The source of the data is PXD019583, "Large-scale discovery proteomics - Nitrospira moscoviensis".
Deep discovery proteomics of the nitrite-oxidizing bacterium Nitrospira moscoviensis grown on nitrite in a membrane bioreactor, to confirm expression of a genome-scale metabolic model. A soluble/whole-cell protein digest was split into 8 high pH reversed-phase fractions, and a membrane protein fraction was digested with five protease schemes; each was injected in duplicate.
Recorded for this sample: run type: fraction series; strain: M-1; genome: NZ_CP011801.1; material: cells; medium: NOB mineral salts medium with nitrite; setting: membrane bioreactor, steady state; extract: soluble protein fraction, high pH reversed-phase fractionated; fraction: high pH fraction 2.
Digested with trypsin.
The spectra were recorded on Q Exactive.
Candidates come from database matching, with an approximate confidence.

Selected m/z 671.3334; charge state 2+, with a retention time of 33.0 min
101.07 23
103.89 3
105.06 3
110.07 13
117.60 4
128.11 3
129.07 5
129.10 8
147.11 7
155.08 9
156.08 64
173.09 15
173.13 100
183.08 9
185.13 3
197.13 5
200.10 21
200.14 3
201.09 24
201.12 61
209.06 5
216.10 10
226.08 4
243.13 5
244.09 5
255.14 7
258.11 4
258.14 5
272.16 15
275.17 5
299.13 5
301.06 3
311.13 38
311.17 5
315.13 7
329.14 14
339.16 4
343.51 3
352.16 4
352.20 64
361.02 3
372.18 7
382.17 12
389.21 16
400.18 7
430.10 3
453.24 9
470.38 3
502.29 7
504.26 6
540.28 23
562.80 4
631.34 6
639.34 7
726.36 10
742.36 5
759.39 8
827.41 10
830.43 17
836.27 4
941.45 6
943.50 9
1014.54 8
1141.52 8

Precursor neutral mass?
Evaluating 2 × (m/z − 1.00728) gives 1340.652 Da.

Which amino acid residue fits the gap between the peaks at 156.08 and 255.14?
Observed difference: 99.06. Matching residue: valine (V). Residue mass: 99.07.

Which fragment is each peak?
156.08 y1 +H
255.14 y2 +V
352.20 y3 +P
453.24 y4 +T
540.28 y5 +S
639.34 y6 +V
726.36 y7 +S
827.41 y8 +T
941.45 y9 +N
1141.52 y11 +AE
201.12 b2 +SI
272.16 b3 +A
311.17 y6-H2O^2
173.13 a2
185.13 int(IA)
197.13 int(PV)
216.10 int(NT)
226.08 int(EN-H2O)
244.09 int(EN)
315.13 int(AEN)
110.07 imm(H)

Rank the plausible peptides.
SIAENTSVSTPVH
Probability: 99%
Apparently also in the isolation window: EAQALAQEINQK (2+, m/z 671.85): y1 147.11, b2 201.09, y2 275.17, b3 329.14, y3 389.21, b4 400.18, y4 502.29, y5 631.34, y7 830.43